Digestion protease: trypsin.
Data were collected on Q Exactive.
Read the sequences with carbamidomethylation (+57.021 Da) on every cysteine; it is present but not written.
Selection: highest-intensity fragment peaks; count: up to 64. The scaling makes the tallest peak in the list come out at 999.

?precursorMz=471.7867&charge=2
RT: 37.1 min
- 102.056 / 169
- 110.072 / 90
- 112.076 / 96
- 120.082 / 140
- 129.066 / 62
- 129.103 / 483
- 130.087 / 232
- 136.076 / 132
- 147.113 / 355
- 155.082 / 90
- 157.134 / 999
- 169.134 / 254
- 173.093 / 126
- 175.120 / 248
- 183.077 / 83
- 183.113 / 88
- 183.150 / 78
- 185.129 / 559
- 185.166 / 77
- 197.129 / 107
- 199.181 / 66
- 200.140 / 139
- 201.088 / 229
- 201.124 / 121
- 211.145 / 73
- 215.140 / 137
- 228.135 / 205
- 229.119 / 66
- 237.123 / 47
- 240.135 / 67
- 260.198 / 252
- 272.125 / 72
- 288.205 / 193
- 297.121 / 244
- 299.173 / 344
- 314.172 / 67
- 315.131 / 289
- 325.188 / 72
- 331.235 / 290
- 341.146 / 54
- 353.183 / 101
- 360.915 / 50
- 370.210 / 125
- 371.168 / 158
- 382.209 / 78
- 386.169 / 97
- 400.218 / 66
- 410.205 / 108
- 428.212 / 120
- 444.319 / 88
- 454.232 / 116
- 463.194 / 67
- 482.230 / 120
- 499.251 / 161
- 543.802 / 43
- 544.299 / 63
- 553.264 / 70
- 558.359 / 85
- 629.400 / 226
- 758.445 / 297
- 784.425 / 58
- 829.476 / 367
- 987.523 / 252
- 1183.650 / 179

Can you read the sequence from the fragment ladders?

Precursor at m/z 471.7867 and 2+, hence neutral mass 941.559 Da.

y ions, from the C-terminus, starting at water plus a proton (19.018):
y1 147.113: +128.095 = K
y2 260.198: +113.085 = L/I
y3 331.235: +71.037 = A
y4 444.319: +113.084 = L/I
y5 558.359: +114.040 = N
y6 629.400: +71.041 = A
y7 758.445: +129.045 = E
y8 829.476: +71.031 = A
Whole peptide (MH+) minus the last y ion: 113.09 = L/I

The b series is read from the N-terminus and starts from a proton (1.007):
b2 185.129: +184.122 = a mass that would fit A + L/I
b3 314.172: +129.043 = E
b5 499.251: +185.079 = a mass that would fit A + N, or G + Q

LAEANLALK is the matched peptide, and its calculated mass is 941.555 Da. Note that the steps do not separate L from I.

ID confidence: 99%
Peak annotations:
* 102.056 = imm(E)
* 129.103 = y1-H2O
* 130.087 = y1-NH3
* 147.113 = y1
* 157.134 = a2
* 185.129 = b2
* 260.198 = y2
* 272.125 = internal-AEA
* 297.121 = internal-EAN-H2O
* 299.173 = internal-ANL
* 314.172 = b3
* 315.131 = internal-EAN
* 331.235 = y3
* 370.210 = internal-ANLA
* 386.169 = internal-AEAN
* 428.212 = internal-EANL
* 444.319 = y4
* 482.230 = b5-NH3
* 499.251 = b5
* 558.359 = y5
* 629.400 = y6
* 758.445 = y7
* 829.476 = y8